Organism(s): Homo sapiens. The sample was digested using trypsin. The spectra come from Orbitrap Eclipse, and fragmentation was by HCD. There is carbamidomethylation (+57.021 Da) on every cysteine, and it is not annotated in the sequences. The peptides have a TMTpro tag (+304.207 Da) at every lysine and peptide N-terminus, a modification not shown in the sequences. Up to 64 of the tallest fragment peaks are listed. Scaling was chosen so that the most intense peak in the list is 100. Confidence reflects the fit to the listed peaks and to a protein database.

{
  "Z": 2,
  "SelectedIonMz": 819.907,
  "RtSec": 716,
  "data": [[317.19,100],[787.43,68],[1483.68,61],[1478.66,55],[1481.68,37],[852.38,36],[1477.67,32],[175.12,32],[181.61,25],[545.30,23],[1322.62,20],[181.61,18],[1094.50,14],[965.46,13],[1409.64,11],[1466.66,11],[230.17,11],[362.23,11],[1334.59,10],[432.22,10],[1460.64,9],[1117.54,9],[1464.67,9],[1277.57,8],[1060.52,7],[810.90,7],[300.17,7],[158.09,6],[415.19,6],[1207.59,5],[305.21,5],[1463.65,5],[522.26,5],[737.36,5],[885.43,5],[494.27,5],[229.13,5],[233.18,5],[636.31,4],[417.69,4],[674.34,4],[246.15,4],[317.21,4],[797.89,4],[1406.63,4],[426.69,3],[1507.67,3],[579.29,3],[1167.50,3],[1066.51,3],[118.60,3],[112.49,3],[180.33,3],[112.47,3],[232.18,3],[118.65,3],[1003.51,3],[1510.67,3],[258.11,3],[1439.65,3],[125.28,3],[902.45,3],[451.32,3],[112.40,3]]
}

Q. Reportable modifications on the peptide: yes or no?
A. Nope.

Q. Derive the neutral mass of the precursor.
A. Neutral mass: 1637.799 Da; formula: (m/z − 1.00728) × 2.

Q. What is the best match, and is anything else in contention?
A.
1) GCGGTDIELDAAR	99%

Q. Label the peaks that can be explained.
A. y3 (317.19), y7 (787.43), b6 (852.38), y1 (175.12), y5 (545.30), b10 (1322.62), b8 (1094.50), b7 (965.46), b1 (362.23), y4 (432.22), y11 (1117.54), y12 (1277.57), y10 (1060.52), precursor-18(2+) (810.90), y3-17 (300.17), y1-17 (158.09), y4-17 (415.19), b9 (1207.59), tag ion (305.21), b2 (522.26), b5 (737.36), y8-17 (885.43), a2 (494.27), y2-17 (229.13), b4 (636.31), y6 (674.34), y2 (246.15), b3 (579.29), a8 (1066.51), y9 (1003.51), int DAA (258.11), y8 (902.45)

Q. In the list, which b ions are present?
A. b1, b2, b3, b4, b5, b6, b7, b8, b9 and b10.

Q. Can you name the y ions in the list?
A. y1, y2, y3, y4, y5, y6, y7, y8, y9, y10, y11 and y12.